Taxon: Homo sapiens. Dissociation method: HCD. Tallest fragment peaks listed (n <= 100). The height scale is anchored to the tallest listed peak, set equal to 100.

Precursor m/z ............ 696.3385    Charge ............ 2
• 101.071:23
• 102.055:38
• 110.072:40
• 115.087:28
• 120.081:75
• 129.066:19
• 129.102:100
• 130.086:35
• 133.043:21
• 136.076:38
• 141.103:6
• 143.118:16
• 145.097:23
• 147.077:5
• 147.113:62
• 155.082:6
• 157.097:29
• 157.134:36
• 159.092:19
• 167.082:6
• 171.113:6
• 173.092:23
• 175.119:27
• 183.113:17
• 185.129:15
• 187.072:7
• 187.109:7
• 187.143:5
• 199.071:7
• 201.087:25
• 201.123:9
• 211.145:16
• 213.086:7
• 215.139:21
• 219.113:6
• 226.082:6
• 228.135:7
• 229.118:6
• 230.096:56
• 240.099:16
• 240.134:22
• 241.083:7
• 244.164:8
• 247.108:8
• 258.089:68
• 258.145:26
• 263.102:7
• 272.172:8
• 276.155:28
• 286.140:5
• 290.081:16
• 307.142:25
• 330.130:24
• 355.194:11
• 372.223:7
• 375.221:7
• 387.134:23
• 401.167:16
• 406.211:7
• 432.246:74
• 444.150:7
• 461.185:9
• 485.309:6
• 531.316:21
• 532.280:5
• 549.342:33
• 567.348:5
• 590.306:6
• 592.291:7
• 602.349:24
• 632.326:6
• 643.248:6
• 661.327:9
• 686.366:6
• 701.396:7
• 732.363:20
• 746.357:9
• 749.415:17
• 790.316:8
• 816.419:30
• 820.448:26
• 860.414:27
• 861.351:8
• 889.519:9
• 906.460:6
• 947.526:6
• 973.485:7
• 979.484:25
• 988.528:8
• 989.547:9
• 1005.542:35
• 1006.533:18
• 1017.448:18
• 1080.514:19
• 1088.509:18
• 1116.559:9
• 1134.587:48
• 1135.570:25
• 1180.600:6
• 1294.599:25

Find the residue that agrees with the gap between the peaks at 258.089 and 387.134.
Here the gap is 129.045, a match for glutamate (E) with its residue mass of 129.043.

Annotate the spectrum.
101.071 immonium Q; 102.055 immonium E; 120.081 immonium F; 129.102 y1-H2O; 130.086 y1-NH3; 133.043 immonium C(cam); 147.113 y1; 228.135 internal AVG; 230.096 a2; 258.089 b2; 258.145 y2-H2O; 276.155 y2; 286.140 internal GVE; 375.221 y3; 387.134 b3; 432.246 y4; 444.150 b4; 531.316 y5; 602.349 y6; 643.248 b6; 749.415 y7; 790.316 b7; 820.448 y8; 861.351 b8; 988.528 y10-NH3; 1005.542 y10; 1017.448 b10; 1116.559 y11-H2O; 1134.587 y11; 1294.599 y12

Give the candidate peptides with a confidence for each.
1. PC(+57.02)EGQAFAVGVEK (prob. 0.90)

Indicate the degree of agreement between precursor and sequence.
The computed m/z is 696.3348; the error is therefore +5.3 ppm.

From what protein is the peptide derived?
Zinc finger C3HC-type protein 1 (ZC3HC1, Q86WB0), residues 4 to 16.

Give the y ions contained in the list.
y1, y2, y3, y4, y5, y6, y7, y8, y10, y11 and y12.